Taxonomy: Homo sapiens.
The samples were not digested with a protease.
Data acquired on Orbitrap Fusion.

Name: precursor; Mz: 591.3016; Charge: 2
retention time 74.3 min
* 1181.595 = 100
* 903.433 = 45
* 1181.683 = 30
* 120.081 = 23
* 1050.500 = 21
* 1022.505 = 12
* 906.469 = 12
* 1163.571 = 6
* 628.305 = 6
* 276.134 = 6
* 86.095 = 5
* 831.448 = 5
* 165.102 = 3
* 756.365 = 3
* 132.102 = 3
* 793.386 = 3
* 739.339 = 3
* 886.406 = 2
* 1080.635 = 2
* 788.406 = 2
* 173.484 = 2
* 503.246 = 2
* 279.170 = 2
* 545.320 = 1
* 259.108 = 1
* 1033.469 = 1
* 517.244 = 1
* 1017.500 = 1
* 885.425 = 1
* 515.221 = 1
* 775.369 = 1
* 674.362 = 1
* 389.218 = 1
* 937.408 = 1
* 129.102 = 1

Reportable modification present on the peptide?
No reportable modification.

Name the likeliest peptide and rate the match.
FQIRENDFL
Chance of being right: 99%

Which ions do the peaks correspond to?
86.095 Imm-L/I | 120.081 Imm-F | 132.102 y1 | 259.108 b2-NH3 | 276.134 b2 | 279.170 y2 | 389.218 b3 | 515.221 internal REND | 517.244 b8-NH3++ | 545.320 b4 | 674.362 b5 | 775.369 y6-H2O | 788.406 b6 | 793.386 y6 | 885.425 b7-H2O | 886.406 b7-NH3 | 903.433 b7 | 906.469 y7 | 1017.500 y8-NH3 | 1022.505 a8 | 1033.469 b8-NH3 | 1050.500 b8 | 1181.595 parent